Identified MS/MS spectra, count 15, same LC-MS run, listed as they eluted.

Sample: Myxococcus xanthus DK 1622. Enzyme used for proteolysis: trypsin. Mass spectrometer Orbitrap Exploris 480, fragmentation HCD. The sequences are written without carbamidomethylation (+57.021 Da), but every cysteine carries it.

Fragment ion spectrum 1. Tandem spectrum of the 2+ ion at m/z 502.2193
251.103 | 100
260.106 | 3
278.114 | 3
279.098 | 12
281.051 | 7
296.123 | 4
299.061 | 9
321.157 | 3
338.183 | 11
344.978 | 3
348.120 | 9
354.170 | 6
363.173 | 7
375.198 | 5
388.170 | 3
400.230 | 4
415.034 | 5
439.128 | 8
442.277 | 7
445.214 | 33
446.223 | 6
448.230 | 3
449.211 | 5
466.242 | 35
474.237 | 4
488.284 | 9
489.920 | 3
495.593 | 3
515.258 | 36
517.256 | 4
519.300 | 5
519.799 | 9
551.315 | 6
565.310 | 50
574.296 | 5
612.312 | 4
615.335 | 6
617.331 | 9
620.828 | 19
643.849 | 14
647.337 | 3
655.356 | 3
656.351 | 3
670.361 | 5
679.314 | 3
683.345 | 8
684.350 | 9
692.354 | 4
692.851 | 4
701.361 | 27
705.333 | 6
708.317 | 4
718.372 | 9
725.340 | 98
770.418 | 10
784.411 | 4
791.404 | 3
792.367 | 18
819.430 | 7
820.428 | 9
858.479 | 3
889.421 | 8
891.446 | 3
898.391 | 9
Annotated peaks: 338.18 is y2, 466.24 is y3, 565.31 is y4, 725.34 is y5, 363.17 is y5^2+, 279.10 is b2, 439.13 is b3, 321.16 is y2-NH3, 448.23 is y3-H2O, 449.21 is y3-NH3, 708.32 is y5-NH3, 251.10 is a2, 260.11 is internal CV
Interpretation: DYCVQYR
Match probability: 0.99
Close rivals: none found
Further peaks fit a co-eluting peptide: RGSVDPATTELEAR (3+, m/z 501.26): 375.20 is y3, 400.23 is b4, 488.28 is y4, 515.26 is b5, 612.31 is b6, 683.35 is b7, 718.37 is y6

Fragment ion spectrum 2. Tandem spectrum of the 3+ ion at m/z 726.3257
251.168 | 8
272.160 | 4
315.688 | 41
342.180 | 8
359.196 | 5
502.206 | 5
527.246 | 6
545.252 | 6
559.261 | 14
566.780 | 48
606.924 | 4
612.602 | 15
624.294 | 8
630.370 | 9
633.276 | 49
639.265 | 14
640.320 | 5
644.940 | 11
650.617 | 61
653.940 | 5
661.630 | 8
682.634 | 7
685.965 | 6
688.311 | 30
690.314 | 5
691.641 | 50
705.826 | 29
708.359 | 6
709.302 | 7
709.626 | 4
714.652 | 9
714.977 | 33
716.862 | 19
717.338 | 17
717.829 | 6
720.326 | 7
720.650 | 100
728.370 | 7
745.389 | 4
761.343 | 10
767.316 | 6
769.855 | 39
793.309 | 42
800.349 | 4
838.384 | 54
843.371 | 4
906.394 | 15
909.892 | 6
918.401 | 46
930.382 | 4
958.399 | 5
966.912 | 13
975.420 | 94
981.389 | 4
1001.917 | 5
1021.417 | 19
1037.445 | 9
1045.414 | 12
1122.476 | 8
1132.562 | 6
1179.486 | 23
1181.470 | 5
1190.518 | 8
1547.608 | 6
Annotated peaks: 251.17 is y4^2+, 630.37 is y5, 315.69 is y5^2+, 745.39 is y6, 1132.56 is y9, 566.78 is y9^2+, 624.29 is y10^2+, 705.83 is y11^2+, 769.86 is y12^2+, 838.38 is y13^2+, 918.40 is y14^2+, 612.60 is y14^3+, 975.42 is y15^2+, 650.62 is y15^3+, 688.31 is y16^3+, 342.18 is b3, 502.21 is b4, 639.27 is b5, 767.32 is b6, 930.38 is b7, 1045.41 is b8, 1547.61 is b12, 1001.92 is b16^2+, 728.37 is y6-NH3, 761.34 is y12-NH3^2+, 909.89 is y14-NH3^2+, 966.91 is y15-NH3^2+, 720.33 is p-H2O^3+, 720.65 is p-NH3^3+
Interpretation: NLNCHQYDNCLDEAVRR
Match probability: 0.99
Close rivals: none found
Further peaks fit a co-eluting peptide: TGLGTDICPSCNR (2+, m/z 725.82): 272.16 is b3, 633.28 is y5, 793.31 is y6, 906.39 is y7, 1021.42 is y8, 1179.49 is y10

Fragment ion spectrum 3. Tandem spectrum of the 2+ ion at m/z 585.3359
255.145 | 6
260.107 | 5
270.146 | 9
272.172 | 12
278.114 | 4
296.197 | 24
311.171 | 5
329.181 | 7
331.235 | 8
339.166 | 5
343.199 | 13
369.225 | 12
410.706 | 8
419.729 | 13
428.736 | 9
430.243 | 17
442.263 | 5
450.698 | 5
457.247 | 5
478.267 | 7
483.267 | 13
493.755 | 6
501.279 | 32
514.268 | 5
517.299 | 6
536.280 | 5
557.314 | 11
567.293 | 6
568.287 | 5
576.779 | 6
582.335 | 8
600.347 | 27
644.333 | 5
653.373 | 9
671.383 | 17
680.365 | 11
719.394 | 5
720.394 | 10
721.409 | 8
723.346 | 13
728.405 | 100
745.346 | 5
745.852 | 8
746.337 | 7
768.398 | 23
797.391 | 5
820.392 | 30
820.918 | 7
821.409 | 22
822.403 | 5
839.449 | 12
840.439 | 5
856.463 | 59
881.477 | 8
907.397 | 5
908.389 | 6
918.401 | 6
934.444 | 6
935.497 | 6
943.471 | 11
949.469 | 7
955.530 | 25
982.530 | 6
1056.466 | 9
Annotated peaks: 272.17 is y2, 430.24 is y4, 501.28 is y5, 600.35 is y6, 671.38 is y7, 728.41 is y8, 856.46 is y9, 428.74 is y9^2+, 955.53 is y10, 478.27 is y10^2+, 442.26 is b4, 255.15 is y2-NH3, 483.27 is y5-H2O, 582.34 is y6-H2O, 653.37 is y7-H2O, 419.73 is y9-H2O^2+, 296.20 is b3-H2O, 881.48 is b10-NH3, 311.17 is internal TVQ-H2O, 329.18 is internal TVQ
Interpretation: LTVQGAVAGTPR
Match probability: 0.99
Close rivals: none found

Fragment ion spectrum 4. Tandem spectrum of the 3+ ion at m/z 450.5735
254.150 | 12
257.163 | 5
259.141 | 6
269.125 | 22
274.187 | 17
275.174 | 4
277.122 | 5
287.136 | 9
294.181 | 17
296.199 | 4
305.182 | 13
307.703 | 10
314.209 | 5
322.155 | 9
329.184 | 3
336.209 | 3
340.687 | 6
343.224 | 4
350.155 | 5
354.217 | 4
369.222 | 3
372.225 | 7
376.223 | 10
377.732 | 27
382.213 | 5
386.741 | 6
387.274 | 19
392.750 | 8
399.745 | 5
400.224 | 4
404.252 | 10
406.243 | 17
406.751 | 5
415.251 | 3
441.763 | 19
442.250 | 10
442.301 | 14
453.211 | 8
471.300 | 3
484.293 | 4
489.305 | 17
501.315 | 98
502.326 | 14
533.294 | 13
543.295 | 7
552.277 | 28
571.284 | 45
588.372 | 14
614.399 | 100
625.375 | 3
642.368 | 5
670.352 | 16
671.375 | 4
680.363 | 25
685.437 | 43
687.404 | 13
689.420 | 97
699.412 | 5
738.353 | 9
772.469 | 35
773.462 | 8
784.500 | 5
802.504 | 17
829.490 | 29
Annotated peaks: 305.18 is y3, 404.25 is y4, 533.29 is y5, 680.36 is y6, 340.69 is y6^2+, 571.28 is b5, 670.35 is b6
Interpretation: RVADEVFEVTGK
Match probability: 0.90
Close rivals: none found
Further peaks fit a co-eluting peptide: AGSALNLVR (2+, m/z 450.77): 274.19 is y2, 287.14 is b4, 387.27 is y3, 501.32 is y4, 614.40 is y5, 685.44 is y6, 772.47 is y7, 829.49 is y8

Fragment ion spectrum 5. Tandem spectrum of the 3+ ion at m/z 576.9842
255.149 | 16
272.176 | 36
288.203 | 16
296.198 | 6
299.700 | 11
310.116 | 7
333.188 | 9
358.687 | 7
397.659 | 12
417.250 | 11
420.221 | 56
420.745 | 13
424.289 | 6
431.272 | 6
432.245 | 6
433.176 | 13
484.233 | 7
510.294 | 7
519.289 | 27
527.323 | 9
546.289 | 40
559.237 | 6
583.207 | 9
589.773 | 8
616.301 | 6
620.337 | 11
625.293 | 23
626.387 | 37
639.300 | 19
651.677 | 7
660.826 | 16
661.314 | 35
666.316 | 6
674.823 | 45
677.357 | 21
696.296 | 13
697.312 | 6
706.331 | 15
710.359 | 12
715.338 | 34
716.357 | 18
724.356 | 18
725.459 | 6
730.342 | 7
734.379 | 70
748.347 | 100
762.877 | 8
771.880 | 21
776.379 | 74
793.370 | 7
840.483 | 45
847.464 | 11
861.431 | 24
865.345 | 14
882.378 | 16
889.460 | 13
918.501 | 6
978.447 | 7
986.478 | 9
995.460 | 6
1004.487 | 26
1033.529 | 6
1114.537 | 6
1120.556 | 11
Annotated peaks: 546.29 is y5, 776.38 is y7, 889.46 is y8, 1004.49 is y9, 527.32 is b5, 626.39 is b6, 725.46 is b7, 840.48 is b8, 420.75 is b8^2+, 986.48 is y9-H2O, 510.29 is b5-NH3, 296.20 is internal PVV, 424.29 is internal KPVV
Interpretation: TTKPVVVDITEDNVAK
Match probability: 0.90
Close rivals: none found
Further peaks fit a co-eluting peptide: YAQDKDKEAEVAVISDEELR (4+, m/z 577.79): 288.20 is y2, 661.31 is y5, 748.35 is y6, 861.43 is y7, 978.45 is b8

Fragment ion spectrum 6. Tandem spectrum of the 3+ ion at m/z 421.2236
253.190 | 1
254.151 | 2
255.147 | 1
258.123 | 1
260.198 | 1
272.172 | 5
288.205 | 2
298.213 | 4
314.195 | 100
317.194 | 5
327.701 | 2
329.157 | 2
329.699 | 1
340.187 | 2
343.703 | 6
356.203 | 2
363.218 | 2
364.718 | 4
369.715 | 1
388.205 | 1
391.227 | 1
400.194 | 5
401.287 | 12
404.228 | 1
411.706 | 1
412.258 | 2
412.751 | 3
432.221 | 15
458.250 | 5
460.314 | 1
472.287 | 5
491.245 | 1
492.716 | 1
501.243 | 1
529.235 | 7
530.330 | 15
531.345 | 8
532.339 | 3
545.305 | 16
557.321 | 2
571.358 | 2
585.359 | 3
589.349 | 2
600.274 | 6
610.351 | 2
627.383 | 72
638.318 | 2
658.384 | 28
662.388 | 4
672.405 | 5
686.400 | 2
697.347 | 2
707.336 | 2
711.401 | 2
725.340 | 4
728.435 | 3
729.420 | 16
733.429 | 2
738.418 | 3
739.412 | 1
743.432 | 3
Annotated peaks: 260.20 is y2, 460.31 is y4, 531.35 is y5, 662.39 is y6, 733.43 is y7, 329.16 is b3, 400.19 is b4, 529.24 is b5, 600.27 is b6, 458.25 is y9-H2O^2+, 501.24 is a5
Interpretation: RGDAEAMASLLK
Match probability: 0.90
Close rivals: none found
Further peaks fit a co-eluting peptide: LTPELLR (2+, m/z 421.26): 288.21 is y2, 401.29 is y3, 530.33 is y4, 627.38 is y5, 728.44 is y6

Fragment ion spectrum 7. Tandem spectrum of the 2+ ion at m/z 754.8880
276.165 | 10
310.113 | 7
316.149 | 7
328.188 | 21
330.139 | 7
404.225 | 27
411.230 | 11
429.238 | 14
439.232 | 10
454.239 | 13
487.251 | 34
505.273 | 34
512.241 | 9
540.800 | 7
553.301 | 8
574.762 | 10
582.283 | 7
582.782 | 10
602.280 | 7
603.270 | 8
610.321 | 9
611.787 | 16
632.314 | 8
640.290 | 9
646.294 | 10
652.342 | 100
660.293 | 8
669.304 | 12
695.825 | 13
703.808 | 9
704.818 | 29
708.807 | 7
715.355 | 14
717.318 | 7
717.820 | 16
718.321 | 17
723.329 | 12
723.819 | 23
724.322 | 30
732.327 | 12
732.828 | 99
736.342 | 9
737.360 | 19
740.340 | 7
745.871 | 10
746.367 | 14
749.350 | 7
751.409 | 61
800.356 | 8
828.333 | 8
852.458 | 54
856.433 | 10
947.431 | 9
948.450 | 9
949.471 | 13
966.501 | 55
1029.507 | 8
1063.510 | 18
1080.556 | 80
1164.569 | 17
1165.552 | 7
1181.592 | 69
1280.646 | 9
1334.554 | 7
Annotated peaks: 276.17 is y2, 404.23 is y4, 505.27 is y5, 652.34 is y6, 751.41 is y7, 852.46 is y8, 966.50 is y9, 1080.56 is y10, 1181.59 is y11, 1280.65 is y12, 328.19 is b3, 429.24 is b4, 949.47 is y9-NH3, 1063.51 is y10-NH3, 1164.57 is y11-NH3, 582.78 is y11-NH3^2+, 632.31 is y12-NH3^2+, 640.29 is b6-NH3, 746.37 is p-NH3^2+, 316.15 is internal DVT, 330.14 is internal TNN
Interpretation: LDVTNNTVFTGATR
Match probability: 0.99
Close rivals: none found

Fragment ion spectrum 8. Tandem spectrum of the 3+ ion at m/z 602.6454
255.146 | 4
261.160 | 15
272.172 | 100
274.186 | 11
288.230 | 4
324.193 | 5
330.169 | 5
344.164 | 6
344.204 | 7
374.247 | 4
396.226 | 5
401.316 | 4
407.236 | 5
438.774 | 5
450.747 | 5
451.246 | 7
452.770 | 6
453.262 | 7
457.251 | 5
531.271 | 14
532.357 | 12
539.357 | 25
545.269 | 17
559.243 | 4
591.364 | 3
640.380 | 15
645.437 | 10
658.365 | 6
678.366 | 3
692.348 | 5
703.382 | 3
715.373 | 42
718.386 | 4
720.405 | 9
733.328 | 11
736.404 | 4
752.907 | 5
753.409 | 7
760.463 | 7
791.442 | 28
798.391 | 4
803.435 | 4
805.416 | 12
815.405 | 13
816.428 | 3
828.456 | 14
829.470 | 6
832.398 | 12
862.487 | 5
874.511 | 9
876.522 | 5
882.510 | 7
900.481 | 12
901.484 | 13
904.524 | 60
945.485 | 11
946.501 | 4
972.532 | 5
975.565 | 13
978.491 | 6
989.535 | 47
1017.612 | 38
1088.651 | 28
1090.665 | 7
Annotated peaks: 272.17 is y2, 545.27 is y5, 715.37 is y7, 828.46 is y8, 344.20 is b3, 815.41 is b8, 255.15 is y2-NH3, 798.39 is b8-NH3
Interpretation: VIMVGSNNYLGLSADPR
Match probability: 0.90
Close rivals: none found

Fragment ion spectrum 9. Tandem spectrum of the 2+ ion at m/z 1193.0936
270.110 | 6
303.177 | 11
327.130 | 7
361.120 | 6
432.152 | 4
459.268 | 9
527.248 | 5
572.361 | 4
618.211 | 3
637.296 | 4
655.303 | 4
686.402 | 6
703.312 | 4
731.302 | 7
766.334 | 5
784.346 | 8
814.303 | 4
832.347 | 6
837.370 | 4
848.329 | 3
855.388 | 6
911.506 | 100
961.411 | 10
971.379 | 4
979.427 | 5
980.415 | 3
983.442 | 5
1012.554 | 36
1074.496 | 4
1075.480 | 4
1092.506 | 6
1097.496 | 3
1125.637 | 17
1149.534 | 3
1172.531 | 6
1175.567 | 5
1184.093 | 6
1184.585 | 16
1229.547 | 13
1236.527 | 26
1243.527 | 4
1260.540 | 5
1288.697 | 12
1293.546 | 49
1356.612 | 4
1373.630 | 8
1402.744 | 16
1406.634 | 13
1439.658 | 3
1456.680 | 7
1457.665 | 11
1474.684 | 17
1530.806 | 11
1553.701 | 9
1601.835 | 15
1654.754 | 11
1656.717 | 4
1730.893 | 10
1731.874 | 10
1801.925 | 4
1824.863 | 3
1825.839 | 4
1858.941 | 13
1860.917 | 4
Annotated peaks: 303.18 is y3, 459.27 is y5, 686.40 is y7, 911.51 is y10, 1012.55 is y11, 1125.64 is y12, 1288.70 is y13, 1402.74 is y14, 1530.81 is y15, 1601.84 is y16, 1730.89 is y17, 1801.93 is y18, 1858.94 is y19, 327.13 is b4, 527.25 is b6, 655.30 is b8, 784.35 is b9, 855.39 is b10, 983.44 is b11, 1097.50 is b12, 1260.54 is b13, 1373.63 is b14, 1474.68 is b15, 637.30 is b8-H2O, 766.33 is b9-H2O, 837.37 is b10-H2O, 1243.53 is b13-NH3, 1356.61 is b14-NH3, 1456.68 is b15-H2O, 1457.67 is b15-NH3, 1553.70 is b16-H2O, 1184.09 is p-H2O^2+, 1184.59 is p-NH3^2+, 270.11 is internal PGD
Interpretation: GPGDSLGAEAQNYLTPGANLGVGAR
Match probability: 0.98
Close rivals: none found
Further peaks fit a co-eluting peptide: ACEAEGLTFIGPPASAMDSM(+15.99)GEK (2+, m/z 1193.02): 361.12 is b3, 432.15 is b4, 731.30 is b7, 832.35 is b8, 971.38 is y9, 1092.51 is b10, 1236.53 is y12, 1293.55 is y13, 1406.63 is y14, 1654.75 is y16, 1824.86 is y18

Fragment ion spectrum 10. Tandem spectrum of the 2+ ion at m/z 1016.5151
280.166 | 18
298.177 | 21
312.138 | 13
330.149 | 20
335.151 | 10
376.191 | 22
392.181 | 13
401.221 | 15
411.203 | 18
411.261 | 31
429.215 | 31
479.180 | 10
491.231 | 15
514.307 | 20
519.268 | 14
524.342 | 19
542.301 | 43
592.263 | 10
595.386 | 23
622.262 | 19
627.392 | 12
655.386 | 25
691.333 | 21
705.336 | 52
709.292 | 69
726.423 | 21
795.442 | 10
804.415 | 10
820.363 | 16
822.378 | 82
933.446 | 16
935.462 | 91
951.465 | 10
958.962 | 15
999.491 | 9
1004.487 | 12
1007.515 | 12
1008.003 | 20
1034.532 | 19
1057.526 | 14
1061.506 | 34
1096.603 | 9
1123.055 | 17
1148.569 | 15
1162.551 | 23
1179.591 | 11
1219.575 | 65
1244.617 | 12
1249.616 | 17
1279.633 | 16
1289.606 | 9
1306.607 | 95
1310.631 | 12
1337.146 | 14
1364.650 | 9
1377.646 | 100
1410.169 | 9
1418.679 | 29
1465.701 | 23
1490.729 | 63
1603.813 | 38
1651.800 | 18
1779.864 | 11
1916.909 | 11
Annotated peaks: 335.15 is y2, 519.27 is y4, 705.34 is y6, 820.36 is y7, 933.45 is y8, 1004.49 is y9, 1061.51 is y10, 1162.55 is y11, 1219.58 is y12, 1306.61 is y13, 1377.65 is y14, 1490.73 is y15, 1603.81 is y16, 330.15 is b3, 429.22 is b4, 542.30 is b5, 655.39 is b6, 726.42 is b7, 312.14 is b3-H2O, 411.20 is b4-H2O, 795.44 is b8-H2O, 401.22 is a4, 514.31 is a5, 627.39 is a6, 1007.52 is p-H2O^2+, 1008.00 is p-NH3^2+, 280.17 is internal PTV-H2O, 298.18 is internal PTV, 411.26 is internal PTVL, 524.34 is internal PTVLL, 595.39 is internal PTVLLA
Interpretation: MPTVLLASGTGALDGEALCR
Match probability: 0.99
Close rivals: none found

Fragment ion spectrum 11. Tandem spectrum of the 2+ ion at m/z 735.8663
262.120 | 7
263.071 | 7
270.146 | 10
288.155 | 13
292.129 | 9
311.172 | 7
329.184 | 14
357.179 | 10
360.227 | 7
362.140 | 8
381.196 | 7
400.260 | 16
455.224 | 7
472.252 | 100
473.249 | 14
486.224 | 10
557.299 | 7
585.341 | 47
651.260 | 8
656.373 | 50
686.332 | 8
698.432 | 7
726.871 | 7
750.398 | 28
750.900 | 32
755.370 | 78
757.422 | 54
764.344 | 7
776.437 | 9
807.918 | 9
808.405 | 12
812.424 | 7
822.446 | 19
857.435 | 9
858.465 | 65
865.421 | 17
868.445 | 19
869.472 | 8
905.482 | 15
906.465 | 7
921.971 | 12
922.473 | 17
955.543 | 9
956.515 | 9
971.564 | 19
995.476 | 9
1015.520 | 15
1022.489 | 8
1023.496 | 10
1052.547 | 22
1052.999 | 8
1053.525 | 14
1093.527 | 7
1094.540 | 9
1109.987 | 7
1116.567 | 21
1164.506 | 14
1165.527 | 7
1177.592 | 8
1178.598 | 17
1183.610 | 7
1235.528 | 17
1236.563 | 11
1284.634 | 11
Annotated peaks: 360.23 is y3, 776.44 is y7, 905.48 is y8, 1052.55 is y9, 1284.63 is y11, 288.16 is b3, 270.15 is b3-H2O, 1093.53 is b10-H2O, 726.87 is p-H2O^2+
Interpretation: SVTMFEMTALVNK
Match probability: 0.90
Close rivals: none found

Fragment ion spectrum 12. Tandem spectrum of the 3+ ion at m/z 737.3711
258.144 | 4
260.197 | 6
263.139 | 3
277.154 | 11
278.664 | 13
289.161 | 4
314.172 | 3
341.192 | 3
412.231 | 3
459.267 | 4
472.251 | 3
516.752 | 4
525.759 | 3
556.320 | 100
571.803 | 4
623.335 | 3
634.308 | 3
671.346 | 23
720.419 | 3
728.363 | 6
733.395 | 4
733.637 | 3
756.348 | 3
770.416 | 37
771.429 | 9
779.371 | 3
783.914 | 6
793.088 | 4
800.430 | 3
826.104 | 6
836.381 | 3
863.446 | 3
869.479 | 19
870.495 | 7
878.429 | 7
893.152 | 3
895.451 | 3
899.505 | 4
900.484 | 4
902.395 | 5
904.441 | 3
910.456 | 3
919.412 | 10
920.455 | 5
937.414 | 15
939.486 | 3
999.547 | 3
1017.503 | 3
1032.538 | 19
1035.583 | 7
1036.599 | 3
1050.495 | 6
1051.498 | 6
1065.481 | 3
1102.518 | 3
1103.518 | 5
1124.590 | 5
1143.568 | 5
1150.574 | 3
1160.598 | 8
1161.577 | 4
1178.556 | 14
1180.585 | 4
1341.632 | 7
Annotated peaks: 289.16 is y3, 459.27 is y5, 556.32 is y6, 278.66 is y6^2+, 671.35 is y7, 770.42 is y8, 869.48 is y9, 1032.54 is y10, 1160.60 is y11, 277.15 is b2, 634.31 is b5, 937.41 is b8, 1050.50 is b9, 1178.56 is b10, 1341.63 is b11, 1143.57 is y11-NH3, 571.80 is y11-H2O^2+, 919.41 is b8-H2O, 263.14 is internal YV, 314.17 is internal VVD, 1051.50 is b9 isotope
Interpretation: YLLDESDTIQYVVDPGIGGR
Match probability: 0.99
Close rivals: none found

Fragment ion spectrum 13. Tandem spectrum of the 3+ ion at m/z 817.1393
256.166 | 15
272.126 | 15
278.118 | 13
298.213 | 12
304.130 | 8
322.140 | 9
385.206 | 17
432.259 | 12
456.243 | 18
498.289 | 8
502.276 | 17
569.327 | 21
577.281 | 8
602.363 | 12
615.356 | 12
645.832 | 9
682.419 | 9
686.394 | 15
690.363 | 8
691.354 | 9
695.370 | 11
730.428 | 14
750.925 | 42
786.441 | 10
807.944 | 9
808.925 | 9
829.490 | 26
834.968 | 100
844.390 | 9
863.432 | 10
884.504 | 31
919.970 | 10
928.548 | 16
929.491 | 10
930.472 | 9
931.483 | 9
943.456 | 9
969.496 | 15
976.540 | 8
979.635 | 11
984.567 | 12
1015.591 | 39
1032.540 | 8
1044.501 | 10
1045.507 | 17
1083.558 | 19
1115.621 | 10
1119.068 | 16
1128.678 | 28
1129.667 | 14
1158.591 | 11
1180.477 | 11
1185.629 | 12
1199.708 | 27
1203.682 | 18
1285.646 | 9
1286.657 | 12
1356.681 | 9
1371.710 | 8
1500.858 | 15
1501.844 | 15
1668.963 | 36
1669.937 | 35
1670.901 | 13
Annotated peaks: 1203.68 is y11, 1500.86 is y14, 750.93 is y14^2+, 786.44 is y15^2+, 1668.96 is y16, 834.97 is y16^2+, 884.50 is y17^2+, 298.21 is b3, 498.29 is b5, 569.33 is b6, 682.42 is b7, 1129.67 is b12-H2O, 256.17 is internal AAL, 272.13 is internal AEA, 385.21 is internal LAEA
Interpretation: LLAEAALVPAPTVYEAAGLNLKPK
Match probability: 0.90
Close rivals: none found
Further peaks fit a co-eluting peptide: YGTIALSVVQGIGISR (2+, m/z 817.47): 322.14 is b3, 432.26 is y4, 602.36 is y6, 829.49 is y8, 1015.59 is y10, 1128.68 is y11, 1199.71 is y12

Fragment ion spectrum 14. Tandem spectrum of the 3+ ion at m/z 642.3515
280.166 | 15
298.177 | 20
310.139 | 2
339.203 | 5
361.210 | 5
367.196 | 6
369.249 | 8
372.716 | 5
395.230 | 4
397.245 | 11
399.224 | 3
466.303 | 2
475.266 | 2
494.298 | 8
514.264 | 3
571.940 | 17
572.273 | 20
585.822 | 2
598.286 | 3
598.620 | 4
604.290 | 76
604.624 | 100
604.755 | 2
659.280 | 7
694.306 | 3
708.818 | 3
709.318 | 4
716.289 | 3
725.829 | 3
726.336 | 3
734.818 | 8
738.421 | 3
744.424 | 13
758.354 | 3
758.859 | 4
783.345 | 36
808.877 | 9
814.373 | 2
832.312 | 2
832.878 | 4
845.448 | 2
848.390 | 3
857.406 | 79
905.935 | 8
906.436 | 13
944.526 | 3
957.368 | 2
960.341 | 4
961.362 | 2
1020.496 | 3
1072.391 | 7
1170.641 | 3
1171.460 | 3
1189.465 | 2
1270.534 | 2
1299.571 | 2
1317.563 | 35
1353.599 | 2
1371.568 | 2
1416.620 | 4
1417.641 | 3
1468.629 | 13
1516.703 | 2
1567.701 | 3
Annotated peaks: 744.42 is y7, 372.72 is y7^2+, 1170.64 is y11, 585.82 is y11^2+, 367.20 is b4, 514.26 is b5, 339.20 is a4
Interpretation: (-17.03)-QAAIFAGLPETVPATTLNK
Match probability: 0.90
Close rivals: none found

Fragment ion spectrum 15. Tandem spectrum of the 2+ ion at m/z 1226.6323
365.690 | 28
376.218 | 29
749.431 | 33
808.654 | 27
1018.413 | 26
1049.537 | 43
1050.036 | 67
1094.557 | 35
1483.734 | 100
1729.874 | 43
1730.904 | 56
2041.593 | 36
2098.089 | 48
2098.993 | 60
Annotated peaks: 376.22 is y4, 749.43 is y7, 1094.56 is y10, 1483.73 is y13, 1729.87 is y15, 2098.09 is y19, 1049.54 is y19^2+, 1050.04 is y19^2+ isotope
Interpretation: ALGLPDGVFVFELDTEPLYAASK
Match probability: 0.90
Close rivals: none found